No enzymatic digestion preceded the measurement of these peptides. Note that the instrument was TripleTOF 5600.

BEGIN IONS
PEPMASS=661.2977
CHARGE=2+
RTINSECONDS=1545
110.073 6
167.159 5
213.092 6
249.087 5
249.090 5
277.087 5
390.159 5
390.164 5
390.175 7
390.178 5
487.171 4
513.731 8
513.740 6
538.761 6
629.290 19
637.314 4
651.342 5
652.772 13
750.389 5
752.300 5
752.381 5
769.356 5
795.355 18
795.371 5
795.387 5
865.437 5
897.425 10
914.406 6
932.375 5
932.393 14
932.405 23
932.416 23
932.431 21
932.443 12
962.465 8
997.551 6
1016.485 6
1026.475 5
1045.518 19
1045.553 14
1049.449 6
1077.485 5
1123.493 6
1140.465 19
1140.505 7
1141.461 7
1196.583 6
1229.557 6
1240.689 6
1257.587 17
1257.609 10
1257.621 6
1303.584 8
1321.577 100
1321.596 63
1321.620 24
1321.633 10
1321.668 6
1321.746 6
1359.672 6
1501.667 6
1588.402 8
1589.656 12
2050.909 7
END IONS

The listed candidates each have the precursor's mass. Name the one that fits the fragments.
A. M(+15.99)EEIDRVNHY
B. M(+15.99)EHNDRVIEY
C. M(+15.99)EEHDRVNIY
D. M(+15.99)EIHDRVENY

Final answer: D, M(+15.99)EIHDRVENY.

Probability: 99%
Assignments:
H immonium: 110.073
a2: 249.090
b2: 277.087
b3: 390.164
b8++: 513.740
parent-NH3++: 652.772
y6: 795.371
b7: 897.425
y7-H2O: 914.406
y7: 932.416
b8: 1026.475
y8: 1045.518
b9-NH3: 1123.493
b9: 1140.505
parent: 1321.596